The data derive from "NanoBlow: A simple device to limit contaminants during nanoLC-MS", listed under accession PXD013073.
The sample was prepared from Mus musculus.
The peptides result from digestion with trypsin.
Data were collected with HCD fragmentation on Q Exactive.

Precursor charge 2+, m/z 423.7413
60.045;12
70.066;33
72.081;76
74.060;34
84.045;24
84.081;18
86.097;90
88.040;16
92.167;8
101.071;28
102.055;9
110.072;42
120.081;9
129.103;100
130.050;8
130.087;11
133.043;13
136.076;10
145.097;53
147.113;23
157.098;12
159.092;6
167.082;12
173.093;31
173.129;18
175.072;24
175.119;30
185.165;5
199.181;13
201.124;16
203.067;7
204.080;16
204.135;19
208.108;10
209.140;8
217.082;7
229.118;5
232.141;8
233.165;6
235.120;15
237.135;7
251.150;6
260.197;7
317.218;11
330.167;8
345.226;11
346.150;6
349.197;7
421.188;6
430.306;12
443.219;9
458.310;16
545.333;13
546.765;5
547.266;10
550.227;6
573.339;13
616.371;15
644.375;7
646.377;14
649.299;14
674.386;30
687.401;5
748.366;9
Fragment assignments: 175.119 y1 +R, 232.141 y2 +G, 345.226 y3 +I, 458.310 y4 +L, 573.339 y5 +D, 674.386 y6 +T, 173.093 b2 +TA, 74.060 a1, 145.097 a2, 330.167 internal TDL, 86.097 immonium L/I, 88.040 immonium D
Shortlist:
#1 TATDLIGR (prob. 0.99)
Modified residues: none; Molecular formula: C35H63N11O13; Calculated monoisotopic mass: 845.4607 Da; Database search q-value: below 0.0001; Protein match: WD repeat-containing protein 7 (Wdr7, Q920I9); Location: 1199-1206; Species: Mus musculus